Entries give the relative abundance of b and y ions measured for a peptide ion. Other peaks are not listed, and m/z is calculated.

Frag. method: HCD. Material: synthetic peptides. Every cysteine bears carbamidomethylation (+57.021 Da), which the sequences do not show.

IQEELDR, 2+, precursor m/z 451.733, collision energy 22
{175.119, 0.04} y1+
{242.150, 0.43} b2+
{290.146, 0.04} y2+
{371.193, 0.05} b3+
{395.190, 0.19} y6++
{403.230, 0.06} y3+
{500.235, 0.01} b4+
{532.273, 0.13} y4+
{661.315, 1.00} y5+
{789.374, 0.21} y6+

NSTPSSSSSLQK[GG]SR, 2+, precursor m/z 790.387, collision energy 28
{175.119, 0.02} y1+
{202.082, 0.15} b2+
{262.151, 0.04} y2+
{303.130, 0.08} b3+
{504.289, 0.07} y3+
{547.283, 0.01} y9++
{590.799, 0.02} y10++
{632.347, 0.08} y4+
{639.326, 1.00} y11++
{689.850, 0.27} y12++
{733.366, 0.05} y13++
{745.432, 0.03} y5+
{832.464, 0.06} y6+
{919.496, 0.10} y7+
{1006.528, 0.09} y8+
{1093.560, 0.10} y9+
{1180.592, 0.07} y10+
{1277.644, 0.68} y11+
{1318.623, 0.01} b12+
{1378.692, 0.02} y12+

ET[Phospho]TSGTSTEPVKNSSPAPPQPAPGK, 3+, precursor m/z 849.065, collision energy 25
{301.187, 0.29} y3+
{311.064, 0.04} b2+
{396.224, 0.65} y8++
{469.277, 0.21} y5+
{480.269, 0.72} y10++
{499.144, 0.03} b4+
{523.785, 0.08} y11++
{688.370, 0.10} y14++
{694.388, 0.10} y7+
{750.317, 0.03} b14++
{786.431, 0.39} y16++
{791.441, 0.88} y8+
{793.833, 0.08} b15++
{850.952, 0.09} y17++
{862.478, 0.10} y9+
{877.878, 0.10} b17++
{901.476, 0.08} y18++
{944.992, 0.27} y19++
{959.531, 1.00} y10+
{974.335, 0.04} b9+
{995.516, 0.09} y20++
{1024.026, 0.21} y21++
{1038.960, 0.05} b20++
{1046.563, 0.12} y11+
{1067.542, 0.16} y22++
{1118.066, 0.12} y23++
{1123.005, 0.06} b22++
{1133.595, 0.05} y12+
{1247.638, 0.03} y13+

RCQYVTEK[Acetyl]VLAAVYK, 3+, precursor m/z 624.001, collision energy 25
{147.113, 0.10} y1+
{304.634, 0.11} b4++
{310.176, 0.22} y2+
{332.705, 0.02} y6++
{354.168, 0.08} b5++
{382.239, 0.03} y7++
{404.692, 0.17} b6++
{409.245, 0.10} y3+
{445.198, 0.12} b3+
{467.292, 0.19} y8++
{480.282, 0.20} y4+
{531.813, 0.10} y9++
{551.319, 0.46} y5+
{554.266, 0.49} b8++
{582.337, 0.26} y10++
{603.800, 0.36} b9++
{608.261, 0.36} b4+
{660.342, 0.37} b10++
{664.403, 1.00} y6+
{695.861, 0.14} b11++
{707.329, 0.56} b5+
{731.380, 0.11} b12++
{763.471, 0.76} y7+
{780.914, 0.02} b13++
{808.377, 0.24} b6+
{933.577, 0.41} y8+
{937.420, 0.18} b7+
{1062.619, 0.20} y9+
{1107.525, 0.25} b8+
{1163.667, 0.28} y10+
{1206.594, 0.06} b9+

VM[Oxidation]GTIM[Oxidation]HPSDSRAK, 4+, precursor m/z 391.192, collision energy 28
{147.113, 0.06} y1+
{218.150, 0.02} y2+
{231.145, 1.00} y4++
{247.111, 0.13} b2+
{254.136, 0.04} y7+++
{299.823, 0.02} y8+++
{332.175, 0.02} y6++
{380.701, 0.84} y7++
{386.529, 0.09} y10+++
{401.683, 0.02} b7++
{405.180, 0.04} b4+
{420.212, 0.06} y11+++
{439.219, 0.06} y12+++
{449.230, 0.28} y8++
{461.283, 0.14} y4+
{488.231, 0.08} y13+++
{522.748, 0.39} y9++
{551.239, 0.05} b10++
{576.310, 0.10} y5+
{579.290, 0.42} y10++
{629.814, 0.08} y11++
{658.325, 0.12} y12++
{663.342, 0.27} y6+
{760.395, 0.43} y7+
{897.454, 0.06} y8+

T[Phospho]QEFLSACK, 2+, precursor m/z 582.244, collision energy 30
{147.113, 0.41} y1+
{307.143, 0.22} y2+
{378.181, 0.10} y3+
{465.213, 0.50} y4+
{578.297, 0.37} y5+
{725.365, 1.00} y6+
{854.408, 0.74} y7+
{982.466, 0.20} y8+